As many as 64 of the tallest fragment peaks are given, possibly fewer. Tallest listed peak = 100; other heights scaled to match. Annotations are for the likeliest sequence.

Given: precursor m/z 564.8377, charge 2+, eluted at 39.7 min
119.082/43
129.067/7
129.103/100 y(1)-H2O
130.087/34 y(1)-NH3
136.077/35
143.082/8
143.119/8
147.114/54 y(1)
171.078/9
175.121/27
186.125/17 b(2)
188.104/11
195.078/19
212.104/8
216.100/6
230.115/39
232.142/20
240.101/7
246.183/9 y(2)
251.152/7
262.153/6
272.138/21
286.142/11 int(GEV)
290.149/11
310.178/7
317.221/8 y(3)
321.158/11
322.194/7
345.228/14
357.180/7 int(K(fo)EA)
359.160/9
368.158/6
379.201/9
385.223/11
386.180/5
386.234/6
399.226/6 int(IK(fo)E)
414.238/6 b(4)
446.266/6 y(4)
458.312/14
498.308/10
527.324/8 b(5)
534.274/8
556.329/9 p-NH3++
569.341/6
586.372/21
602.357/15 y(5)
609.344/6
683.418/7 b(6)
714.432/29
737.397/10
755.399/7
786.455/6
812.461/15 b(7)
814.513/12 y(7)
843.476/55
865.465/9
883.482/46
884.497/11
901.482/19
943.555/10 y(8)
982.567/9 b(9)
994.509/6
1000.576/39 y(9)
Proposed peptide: KGEVIK(fo)EAVK
Confidence in the match: highly likely
Close rivals: none in contention
Modified residues: formylation on K6
Molecular formula: C50H89N13O16
Calculated mass: 1127.6550 Da
Matched intensity: 37%
Bonds covered: 9 of 9
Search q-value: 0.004
Neutral mass: 1127.661 Da
Order not fixed by the main ion series: none

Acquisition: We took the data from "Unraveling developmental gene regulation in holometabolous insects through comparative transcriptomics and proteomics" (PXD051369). Derived from Bombyx mori. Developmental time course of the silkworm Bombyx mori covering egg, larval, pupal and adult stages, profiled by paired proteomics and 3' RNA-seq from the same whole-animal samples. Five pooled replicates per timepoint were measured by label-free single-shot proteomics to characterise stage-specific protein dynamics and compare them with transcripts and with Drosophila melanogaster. Digestion of the proteins employed trypsin. How were the spectra acquired? On Orbitrap Exploris 480, using HCD.